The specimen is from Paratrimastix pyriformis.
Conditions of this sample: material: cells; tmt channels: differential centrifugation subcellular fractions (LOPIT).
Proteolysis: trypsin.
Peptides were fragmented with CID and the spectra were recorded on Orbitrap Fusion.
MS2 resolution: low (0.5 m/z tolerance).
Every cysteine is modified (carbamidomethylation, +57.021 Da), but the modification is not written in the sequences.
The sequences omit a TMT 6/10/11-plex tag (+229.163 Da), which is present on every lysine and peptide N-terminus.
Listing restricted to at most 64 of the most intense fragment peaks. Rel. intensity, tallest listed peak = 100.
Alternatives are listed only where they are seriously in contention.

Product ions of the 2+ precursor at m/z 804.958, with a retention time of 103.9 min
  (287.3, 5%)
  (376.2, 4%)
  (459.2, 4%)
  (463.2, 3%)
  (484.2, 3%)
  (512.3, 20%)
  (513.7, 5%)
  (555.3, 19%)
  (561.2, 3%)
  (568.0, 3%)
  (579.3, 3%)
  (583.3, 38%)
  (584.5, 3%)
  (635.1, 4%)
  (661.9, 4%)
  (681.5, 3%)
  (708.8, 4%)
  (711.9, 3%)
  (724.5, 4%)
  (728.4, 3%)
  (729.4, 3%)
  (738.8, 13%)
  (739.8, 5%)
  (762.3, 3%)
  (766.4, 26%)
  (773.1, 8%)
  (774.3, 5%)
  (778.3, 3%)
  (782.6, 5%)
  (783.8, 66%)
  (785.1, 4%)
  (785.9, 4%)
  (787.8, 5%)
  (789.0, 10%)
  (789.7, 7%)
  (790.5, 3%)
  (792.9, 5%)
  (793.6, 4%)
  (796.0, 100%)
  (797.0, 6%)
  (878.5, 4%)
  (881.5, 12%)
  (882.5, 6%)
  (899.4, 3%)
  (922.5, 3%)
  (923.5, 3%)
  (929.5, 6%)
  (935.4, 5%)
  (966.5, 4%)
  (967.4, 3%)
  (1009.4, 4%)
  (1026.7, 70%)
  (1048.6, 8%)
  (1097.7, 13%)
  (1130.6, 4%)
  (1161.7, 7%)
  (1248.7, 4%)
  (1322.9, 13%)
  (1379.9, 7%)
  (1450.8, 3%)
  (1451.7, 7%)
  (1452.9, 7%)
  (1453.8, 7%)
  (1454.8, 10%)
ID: GPQAPPTGIISWR
Conf.: secure, 99%
Modified residues: only the fixed ones; Formula: C71[13C]4H118N19[15N]O19; Monoisotopic mass: 1607.8987 Da; Backbone bonds with an ion: 9 of 12; Protein's organism: Paratrimastix pyriformis; Order not shown by the fragments: P2-Q3, P6-T7, W12-R13
Labelled peaks: b1 at 287.3 | a3 at 484.2 | b3 at 512.3 | a4 at 555.3 | y4 at 561.2 | b4 at 583.3 | b4 M+1 at 584.5 | y12++ at 661.9 | prec-H2O++ at 796.0 | b7 at 878.5 | y8 at 929.5 | b8 at 935.4 | y9-NH3 at 1009.4 | y9 at 1026.7 | b9 at 1048.6 | y10 at 1097.7 | b10 at 1161.7 | b11 at 1248.7 | y12 at 1322.9